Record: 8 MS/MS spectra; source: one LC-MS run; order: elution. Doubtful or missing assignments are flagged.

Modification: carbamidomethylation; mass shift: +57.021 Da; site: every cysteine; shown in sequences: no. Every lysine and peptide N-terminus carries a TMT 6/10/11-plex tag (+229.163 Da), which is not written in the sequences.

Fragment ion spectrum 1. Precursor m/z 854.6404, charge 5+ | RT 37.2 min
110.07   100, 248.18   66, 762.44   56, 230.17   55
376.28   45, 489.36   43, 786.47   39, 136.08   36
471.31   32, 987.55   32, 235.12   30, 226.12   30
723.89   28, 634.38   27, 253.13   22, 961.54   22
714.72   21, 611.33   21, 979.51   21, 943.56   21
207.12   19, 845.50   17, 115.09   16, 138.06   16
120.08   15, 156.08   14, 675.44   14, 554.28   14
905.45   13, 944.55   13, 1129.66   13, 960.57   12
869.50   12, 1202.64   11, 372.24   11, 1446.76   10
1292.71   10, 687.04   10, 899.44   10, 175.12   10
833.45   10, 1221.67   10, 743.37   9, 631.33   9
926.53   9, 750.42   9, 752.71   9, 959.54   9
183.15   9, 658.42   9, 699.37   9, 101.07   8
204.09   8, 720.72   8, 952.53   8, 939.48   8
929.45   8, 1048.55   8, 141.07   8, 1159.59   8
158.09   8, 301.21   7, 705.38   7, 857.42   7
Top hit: AAVYQPQPHPQPPPYGHCVTDSGVVYSVGM[Oxidation]QWLK picked at isotope +1
Confidence: favoured
Other contenders: none in contention
Annotated peaks:
101.07,immonium Q
110.07,immonium H
136.08,immonium Y
207.12,internal-PH-CO
226.12,internal-QP
230.17,whole tag
235.12,internal-PH
301.21,b1
372.24,b2
376.28,y1
471.31,b3
489.36,y2
611.33,b9++
634.38,b4
658.42,y3-NH3
675.44,y3
723.89,b11++
762.44,b5
786.47,y4-NH3
857.42,b21+++
905.45,b23+++
943.56,y6-CH4SO
979.51,b16++
987.55,b7
1129.66,y8-CH4SO
1221.67,b9
1446.76,b11

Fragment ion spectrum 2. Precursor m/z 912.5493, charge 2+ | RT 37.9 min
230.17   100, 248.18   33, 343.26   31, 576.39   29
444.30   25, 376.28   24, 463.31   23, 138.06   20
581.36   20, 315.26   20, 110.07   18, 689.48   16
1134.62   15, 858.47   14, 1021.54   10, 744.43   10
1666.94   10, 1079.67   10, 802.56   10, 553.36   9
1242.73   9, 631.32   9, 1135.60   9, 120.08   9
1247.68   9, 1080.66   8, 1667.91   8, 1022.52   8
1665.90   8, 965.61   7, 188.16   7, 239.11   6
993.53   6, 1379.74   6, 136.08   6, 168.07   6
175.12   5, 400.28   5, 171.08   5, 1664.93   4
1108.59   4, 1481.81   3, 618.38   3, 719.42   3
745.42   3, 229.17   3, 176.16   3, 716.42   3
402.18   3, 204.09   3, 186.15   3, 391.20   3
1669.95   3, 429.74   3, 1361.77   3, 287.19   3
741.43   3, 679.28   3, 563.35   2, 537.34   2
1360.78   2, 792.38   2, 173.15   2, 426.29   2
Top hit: ITHYNYLILSK picked at isotope +1
Confidence: secure
Other contenders: none in contention
Modifications: only the fixed ones
Protein's organism: Homo sapiens
Annotated peaks:
110.07,immonium H
136.08,immonium Y
230.17,whole tag
239.11,internal-TH
315.26,a1
343.26,b1
376.28,y1
391.20,internal-NYL
402.18,internal-THY
426.29,b2-H2O
429.74,b5++
444.30,b2
463.31,y2
553.36,a3
563.35,b3-H2O
576.39,y3
581.36,b3
689.48,y4
744.43,b4
802.56,y5
858.47,b5
965.61,y6
1021.54,b6
1079.67,y7
1134.62,b7
1242.73,y8
1360.78,b9
1361.77,y9-H2O

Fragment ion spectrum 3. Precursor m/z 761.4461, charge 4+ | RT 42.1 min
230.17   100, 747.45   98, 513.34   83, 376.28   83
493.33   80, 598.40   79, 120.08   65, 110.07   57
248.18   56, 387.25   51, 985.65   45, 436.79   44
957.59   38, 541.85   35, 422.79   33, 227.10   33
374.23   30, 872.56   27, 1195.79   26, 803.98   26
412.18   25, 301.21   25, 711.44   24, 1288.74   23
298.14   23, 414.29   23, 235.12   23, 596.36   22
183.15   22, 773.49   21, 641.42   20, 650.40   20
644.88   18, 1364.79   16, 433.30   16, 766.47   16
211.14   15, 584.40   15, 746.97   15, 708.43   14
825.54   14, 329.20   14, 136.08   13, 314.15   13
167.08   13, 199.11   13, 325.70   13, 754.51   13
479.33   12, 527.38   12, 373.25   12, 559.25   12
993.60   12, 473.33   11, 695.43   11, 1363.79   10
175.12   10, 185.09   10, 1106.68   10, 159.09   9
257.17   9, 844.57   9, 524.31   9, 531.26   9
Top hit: KGEVLPLPEANFPSFPLPHHK picked at isotope +1
Confidence: secure
Other contenders: none in contention
Modifications: only the fixed ones
Protein's organism: Homo sapiens
Annotated peaks:
110.07,immonium H
120.08,immonium F
167.08,internal-PS-H2O
183.15,internal-LP-CO
185.09,internal-PS
199.11,internal-PE-CO
211.14,internal-LP
227.10,internal-PE
230.17,whole tag
235.12,internal-PH
257.17,y2++
298.14,internal-PEA
325.70,y3++
374.23,y4++
376.28,y1
387.25,b3++
412.18,internal-PEAN
436.79,b4++
493.33,b5++
513.34,y2
541.85,b6++
559.25,internal-PEANF
598.40,b7++
644.88,y9++
650.40,y3
711.44,b9++
746.97,b10++
747.45,y4
773.49,b3
803.98,b11++
844.57,a4
872.56,b4
957.59,y6
985.65,b5
1195.79,b7
1288.74,y9

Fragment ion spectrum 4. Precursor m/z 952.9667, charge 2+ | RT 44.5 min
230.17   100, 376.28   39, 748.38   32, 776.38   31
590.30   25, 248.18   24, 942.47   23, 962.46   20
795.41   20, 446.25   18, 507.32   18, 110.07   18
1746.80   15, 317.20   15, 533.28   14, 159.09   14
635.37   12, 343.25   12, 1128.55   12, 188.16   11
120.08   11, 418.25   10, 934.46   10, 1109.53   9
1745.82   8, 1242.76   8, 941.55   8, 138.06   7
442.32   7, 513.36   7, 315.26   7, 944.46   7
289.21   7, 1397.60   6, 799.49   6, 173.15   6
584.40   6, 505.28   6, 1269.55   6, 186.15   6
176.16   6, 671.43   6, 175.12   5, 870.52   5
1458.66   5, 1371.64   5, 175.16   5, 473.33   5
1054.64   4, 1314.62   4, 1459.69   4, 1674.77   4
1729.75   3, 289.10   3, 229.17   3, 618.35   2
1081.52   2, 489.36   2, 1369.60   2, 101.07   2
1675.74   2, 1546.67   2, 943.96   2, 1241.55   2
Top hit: SESGWWFCQMK picked at isotope +1
Confidence: secure
Other contenders: none in contention
Modifications: only the fixed ones
Annotated peaks:
101.07,immonium Q
120.08,immonium F
159.09,immonium W
230.17,whole tag
289.10,internal-CQ
289.21,a1
317.20,b1
376.28,y1
418.25,a2
446.25,b2
505.28,a3
507.32,y2
533.28,b3
590.30,b4
618.35,y3-NH3
635.37,y3
748.38,a5
776.38,b5
795.41,y4
934.46,a6
942.47,y5
943.96,parent-NH3++
944.46,parent-NH3++ M+1
962.46,b6
1109.53,b7
1128.55,y6
1269.55,b8
1314.62,y7
1371.64,y8
1397.60,b9

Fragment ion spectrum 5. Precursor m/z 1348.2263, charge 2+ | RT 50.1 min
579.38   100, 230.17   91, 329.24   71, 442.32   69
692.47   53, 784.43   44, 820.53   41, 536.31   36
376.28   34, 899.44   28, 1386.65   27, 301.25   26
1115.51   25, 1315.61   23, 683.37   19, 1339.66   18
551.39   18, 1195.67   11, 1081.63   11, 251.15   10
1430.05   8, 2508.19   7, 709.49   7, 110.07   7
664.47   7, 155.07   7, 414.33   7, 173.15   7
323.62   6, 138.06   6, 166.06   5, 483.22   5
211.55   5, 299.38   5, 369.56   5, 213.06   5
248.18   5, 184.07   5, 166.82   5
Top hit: VIHLQFNNIASITDDTFCK picked at isotope +1
Confidence: secure
Other contenders: none in contention
Modifications: only the fixed ones
Protein's organism: Homo sapiens
Annotated peaks:
110.07,immonium H
230.17,whole tag
251.15,internal-IH
301.25,a1
329.24,b1
376.28,y1
414.33,a2
442.32,b2
536.31,y2
551.39,a3
579.38,b3
664.47,a4
683.37,y3
692.47,b4
784.43,y4
820.53,b5
899.44,y5
1081.63,b7
1115.51,y7
1195.67,b8
1386.65,y10

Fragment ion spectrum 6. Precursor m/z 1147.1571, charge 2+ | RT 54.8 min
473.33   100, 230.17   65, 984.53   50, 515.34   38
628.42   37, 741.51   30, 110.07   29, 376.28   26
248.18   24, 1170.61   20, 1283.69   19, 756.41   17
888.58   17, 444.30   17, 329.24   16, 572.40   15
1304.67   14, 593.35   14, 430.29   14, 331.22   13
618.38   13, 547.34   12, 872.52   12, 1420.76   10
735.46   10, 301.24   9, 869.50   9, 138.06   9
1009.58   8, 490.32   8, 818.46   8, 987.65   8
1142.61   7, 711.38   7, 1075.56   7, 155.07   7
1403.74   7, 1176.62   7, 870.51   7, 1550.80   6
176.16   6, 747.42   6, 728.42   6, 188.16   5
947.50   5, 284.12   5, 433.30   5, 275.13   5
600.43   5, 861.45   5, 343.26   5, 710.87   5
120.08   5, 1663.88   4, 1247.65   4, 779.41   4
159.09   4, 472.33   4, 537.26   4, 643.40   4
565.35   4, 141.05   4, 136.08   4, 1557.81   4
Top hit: TLALLFVGATGAEAEAGGGK picked at isotope +2
Confidence: secure
Other contenders: none in contention
Modifications: only the fixed ones
Protein's organism: Homo sapiens
Annotated peaks:
120.08,immonium F
230.17,whole tag
331.22,b1
376.28,y1
433.30,y2
444.30,b2
490.32,y3
515.34,b3
547.34,y4
600.43,a4
618.38,y5
628.42,b4
741.51,b5
747.42,y6
818.46,y7
888.58,b6
947.50,y8
987.65,b7
1075.56,y10
1176.62,y11
1247.65,y12
1304.67,y13
1403.74,y14
1550.80,y15
1663.88,y16

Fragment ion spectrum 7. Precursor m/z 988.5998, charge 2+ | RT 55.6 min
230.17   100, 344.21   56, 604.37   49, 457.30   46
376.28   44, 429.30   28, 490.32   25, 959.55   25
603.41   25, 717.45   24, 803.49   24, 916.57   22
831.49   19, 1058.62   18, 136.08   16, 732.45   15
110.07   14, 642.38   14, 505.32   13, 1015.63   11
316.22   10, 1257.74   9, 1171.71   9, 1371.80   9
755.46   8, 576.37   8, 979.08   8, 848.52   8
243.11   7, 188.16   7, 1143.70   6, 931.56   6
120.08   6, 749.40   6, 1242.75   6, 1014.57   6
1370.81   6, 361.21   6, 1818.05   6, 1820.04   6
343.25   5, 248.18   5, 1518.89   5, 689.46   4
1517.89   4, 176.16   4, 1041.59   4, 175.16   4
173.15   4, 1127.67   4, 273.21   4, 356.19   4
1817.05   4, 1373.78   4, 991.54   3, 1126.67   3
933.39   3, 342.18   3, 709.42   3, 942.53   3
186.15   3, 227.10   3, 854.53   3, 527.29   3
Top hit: NIFLNQVLAEINK picked at isotope +2
Confidence: secure
Other contenders: none in contention
Modifications: only the fixed ones
Protein's organism: Homo sapiens
Annotated peaks:
120.08,immonium F
230.17,whole tag
243.11,internal-NQ
316.22,a1
342.18,internal-NQV
344.21,b1
356.19,internal-LNQ
376.28,y1
429.30,a2
457.30,b2
490.32,y2
576.37,a3
603.41,y3
604.37,b3
689.46,a4
717.45,b4
732.45,y4
803.49,y5
831.49,b5
916.57,y6
931.56,a6
942.53,b6-NH3
959.55,b6
979.08,parent-NH3++
1015.63,y7
1041.59,b7-NH3
1058.62,b7
1126.67,y8-NH3
1143.70,y8
1171.71,b8
1242.75,b9
1257.74,y9
1371.80,b10
1517.89,y11
1518.89,y11 M+1

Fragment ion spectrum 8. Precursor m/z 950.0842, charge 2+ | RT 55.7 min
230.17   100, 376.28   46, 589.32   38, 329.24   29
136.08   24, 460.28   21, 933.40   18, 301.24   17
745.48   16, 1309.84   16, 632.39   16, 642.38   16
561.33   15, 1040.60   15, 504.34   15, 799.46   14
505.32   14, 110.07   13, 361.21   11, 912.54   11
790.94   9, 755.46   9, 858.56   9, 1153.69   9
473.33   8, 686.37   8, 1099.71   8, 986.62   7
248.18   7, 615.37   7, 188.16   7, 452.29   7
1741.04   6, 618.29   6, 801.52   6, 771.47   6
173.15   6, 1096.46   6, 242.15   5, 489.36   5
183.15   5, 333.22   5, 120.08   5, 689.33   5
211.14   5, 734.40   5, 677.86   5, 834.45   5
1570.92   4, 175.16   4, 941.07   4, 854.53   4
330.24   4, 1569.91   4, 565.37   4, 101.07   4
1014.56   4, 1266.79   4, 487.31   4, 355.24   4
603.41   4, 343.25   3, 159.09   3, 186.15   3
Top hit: VMEPILQILQQK picked at isotope +1
Confidence: secure
Other contenders: none in contention
Modifications: only the fixed ones
Protein's organism: Homo sapiens
Annotated peaks:
101.07,immonium Q
183.15,internal-PI-CO
211.14,internal-PI
230.17,whole tag
242.15,internal-LQ
301.24,a1
329.24,b1
355.24,internal-ILQ
376.28,y1
452.29,internal-PILQ
460.28,b2
487.31,y2-NH3
504.34,y2
561.33,a3
565.37,internal-PILQI
589.32,b3
615.37,y3-NH3
632.39,y3
686.37,b4
745.48,y4
771.47,a5
799.46,b5
858.56,y5
912.54,b6
941.07,parent-NH3++
986.62,y6
1040.60,b7
1099.71,y7
1153.69,b8
1309.84,y9
1569.91,y11
1570.92,y11 M+1

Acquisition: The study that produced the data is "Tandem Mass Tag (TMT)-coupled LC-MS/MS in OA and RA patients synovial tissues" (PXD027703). The sample originates from Homo sapiens. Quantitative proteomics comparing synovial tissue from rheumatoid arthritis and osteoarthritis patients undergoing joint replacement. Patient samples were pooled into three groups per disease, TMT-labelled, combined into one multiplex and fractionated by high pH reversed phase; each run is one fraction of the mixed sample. Sample conditions: run type: fraction series; material: synovial tissue; mixed groups: rheumatoid arthritis pools and osteoarthritis pools; extract: high pH reversed-phase peptide fraction. The proteins had been digested by trypsin. Mass spectrometer Q Exactive, fragmentation HCD.